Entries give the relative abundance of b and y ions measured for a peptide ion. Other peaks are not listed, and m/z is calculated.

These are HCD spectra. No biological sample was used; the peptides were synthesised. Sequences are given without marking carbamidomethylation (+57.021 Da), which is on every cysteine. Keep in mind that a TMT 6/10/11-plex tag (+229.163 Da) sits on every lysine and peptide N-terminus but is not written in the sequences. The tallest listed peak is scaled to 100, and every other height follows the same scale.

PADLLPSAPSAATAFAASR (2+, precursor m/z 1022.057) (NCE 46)
175.1190 : 10.0 (y1)
262.1510 : 2.0 (y2)
327.2230 : 1.0 (b1)
333.1881 : 2.0 (y3)
398.2601 : 10.0 (b2)
404.2252 : 3.0 (y4)
513.2870 : 100.0 (b3)
551.2936 : 2.0 (y5)
622.3307 : 2.0 (y6)
626.3711 : 18.0 (b4)
739.4551 : 11.0 (b5)
923.5400 : 1.0 (b7)
994.5771 : 2.0 (b8)
1049.5375 : 2.0 (y11)
1304.6593 : 2.0 (y14)

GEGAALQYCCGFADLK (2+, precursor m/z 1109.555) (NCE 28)
287.1917 : 3.0 (b1)
376.2757 : 31.0 (y1)
416.2343 : 20.0 (b2)
473.2557 : 6.0 (b3)
489.3598 : 100.0 (y2)
544.2928 : 23.0 (b4)
604.3867 : 17.0 (y3)
615.3300 : 27.0 (b5)
675.4238 : 12.0 (y4)
728.4140 : 29.0 (b6)
822.4922 : 2.0 (y5)
856.4726 : 29.0 (b7)
879.5137 : 10.0 (y6)
1019.5359 : 18.0 (b8)
1039.5444 : 11.0 (y7)
1179.5665 : 9.0 (b9)
1199.5751 : 15.0 (y8)
1339.5972 : 4.0 (b10)
1362.6383 : 19.0 (y9)
1396.6187 : 3.0 (b11)
1490.6969 : 15.0 (y10)
1543.6871 : 5.0 (b12)
1603.7810 : 8.0 (y11)
1614.7242 : 3.0 (b13)
1729.7511 : 18.0 (b14)
1802.8767 : 3.0 (y14)

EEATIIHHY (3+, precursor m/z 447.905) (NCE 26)
182.0812 : 9.0 (y1)
228.6031 : 2.0 (y3^2+)
285.1452 : 12.0 (y4^2+)
319.1401 : 63.0 (y2)
341.6872 : 8.0 (y5^2+)
359.2128 : 12.0 (b1)
392.2110 : 4.0 (y6^2+)
427.7296 : 1.0 (y7^2+)
456.1990 : 44.0 (y3)
488.2554 : 54.0 (b2)
512.2872 : 4.0 (b7^2+)
559.2925 : 77.0 (b3)
569.2831 : 61.0 (y4)
580.8167 : 4.0 (b8^2+)
660.3402 : 100.0 (b4)
682.3671 : 27.0 (y5)
773.4243 : 24.0 (b5)
783.4148 : 9.0 (y6)
886.5083 : 7.0 (b6)
1023.5672 : 4.0 (b7)

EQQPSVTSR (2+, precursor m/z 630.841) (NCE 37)
175.1190 : 75.0 (y1)
262.1510 : 8.0 (y2)
359.2128 : 58.0 (b1)
363.1987 : 11.0 (y3)
462.2671 : 8.0 (y4)
487.2714 : 46.0 (b2)
615.3300 : 100.0 (b3)
646.3519 : 79.0 (y6)
774.4105 : 19.0 (y7)
799.4147 : 47.0 (b5)
898.4832 : 38.0 (b6)
902.4690 : 62.0 (y8)
999.5308 : 17.0 (b7)
1086.5629 : 20.0 (b8)

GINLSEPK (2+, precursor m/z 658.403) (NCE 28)
287.1917 : 6.0 (b1)
376.2757 : 5.0 (y1)
400.2757 : 22.0 (b2)
473.3285 : 100.0 (y2)
514.3187 : 16.0 (b3)
602.3711 : 9.0 (y3)
627.4027 : 22.0 (b4)
689.4031 : 26.0 (y4)
714.4348 : 13.0 (b5)
802.4872 : 9.0 (y5)
843.4774 : 68.0 (b6)
916.5301 : 21.0 (y6)
1029.6141 : 5.0 (y7)

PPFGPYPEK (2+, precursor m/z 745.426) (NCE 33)
327.2230 : 13.0 (b1)
376.2757 : 63.0 (y1)
424.2757 : 2.0 (b2)
505.3183 : 3.0 (y2)
571.3442 : 34.0 (b3)
582.3185 : 3.0 (y8^2+)
602.3711 : 100.0 (y3)
628.3656 : 48.0 (b4)
725.4184 : 2.0 (b5)
765.4344 : 8.0 (y4)
862.4872 : 42.0 (y5)
888.4817 : 29.0 (b6)
919.5087 : 41.0 (y6)
1066.5770 : 9.0 (y7)
1114.5770 : 15.0 (b8)
1163.6299 : 47.0 (y8)

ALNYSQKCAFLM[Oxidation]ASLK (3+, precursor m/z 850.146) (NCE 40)
301.2073 : 91.0 (b1)
376.2757 : 100.0 (y1)
414.2914 : 48.0 (b2)
489.3598 : 37.0 (y2)
528.3343 : 58.0 (b3)
576.3918 : 49.0 (y3)
632.3767 : 27.0 (b7^2+)
647.4290 : 51.0 (y4)
691.3976 : 30.0 (b4)
712.3920 : 46.0 (b8^2+)
747.9106 : 50.0 (b9^2+)
778.4297 : 23.0 (b5)
794.4644 : 5.0 (y5)
821.4448 : 51.0 (b10^2+)
877.9868 : 25.0 (b11^2+)
906.4882 : 29.0 (b6)
951.5045 : 6.0 (b12^2+)
1124.6154 : 3.0 (y15^2+)
1263.7461 : 6.0 (b7)
1494.8140 : 2.0 (b9)
1641.8823 : 4.0 (b10)
1754.9664 : 2.0 (b11)

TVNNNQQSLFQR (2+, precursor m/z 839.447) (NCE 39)
175.1190 : 100.0 (y1)
303.1775 : 12.0 (y2)
331.2179 : 93.0 (b1)
430.2863 : 53.0 (b2)
544.3292 : 33.0 (b3)
563.3300 : 26.0 (y4)
658.3721 : 75.0 (b4)
772.4151 : 32.0 (b5)
900.4736 : 38.0 (b6)
906.4792 : 15.0 (y7)
1028.5322 : 21.0 (b7)
1115.5642 : 32.0 (b8)
1134.5651 : 22.0 (y9)
1228.6483 : 14.0 (b9)
1248.6080 : 49.0 (y10)
1347.6764 : 36.0 (y11)